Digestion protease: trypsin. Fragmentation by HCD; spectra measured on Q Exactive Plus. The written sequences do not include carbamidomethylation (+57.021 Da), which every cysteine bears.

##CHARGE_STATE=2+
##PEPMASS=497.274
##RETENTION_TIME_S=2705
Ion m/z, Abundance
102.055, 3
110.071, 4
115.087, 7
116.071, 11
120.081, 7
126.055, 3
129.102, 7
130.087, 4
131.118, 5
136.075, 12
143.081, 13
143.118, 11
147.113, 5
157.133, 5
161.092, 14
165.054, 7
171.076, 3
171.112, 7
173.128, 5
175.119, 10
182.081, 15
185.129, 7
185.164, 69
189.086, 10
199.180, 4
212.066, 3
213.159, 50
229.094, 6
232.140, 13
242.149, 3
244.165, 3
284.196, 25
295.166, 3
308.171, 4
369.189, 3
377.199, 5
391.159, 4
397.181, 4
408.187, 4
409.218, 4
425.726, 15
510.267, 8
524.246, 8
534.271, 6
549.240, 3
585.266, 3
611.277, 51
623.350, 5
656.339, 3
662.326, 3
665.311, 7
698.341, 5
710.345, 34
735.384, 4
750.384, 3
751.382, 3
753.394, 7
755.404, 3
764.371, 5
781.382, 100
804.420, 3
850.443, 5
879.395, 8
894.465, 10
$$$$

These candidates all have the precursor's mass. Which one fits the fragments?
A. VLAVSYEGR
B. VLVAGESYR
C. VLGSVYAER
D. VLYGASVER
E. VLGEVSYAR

A
A count of matched b and y ions gives 9 for A, 5 for B, 4 for C, 4 for D and 5 for E.

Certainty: confident
Fragment assignments:
m/z 102.055: E immonium
m/z 136.075: Y immonium
m/z 143.118: internal AV-28
m/z 157.133: internal LA-28
m/z 171.112: internal AV
m/z 175.119: y1
m/z 185.129: internal LA
m/z 185.164: a2
m/z 213.159: b2
m/z 232.140: y2
m/z 284.196: b3
m/z 524.246: y4
m/z 611.277: y5
m/z 710.345: y6
m/z 781.382: y7
m/z 894.465: y8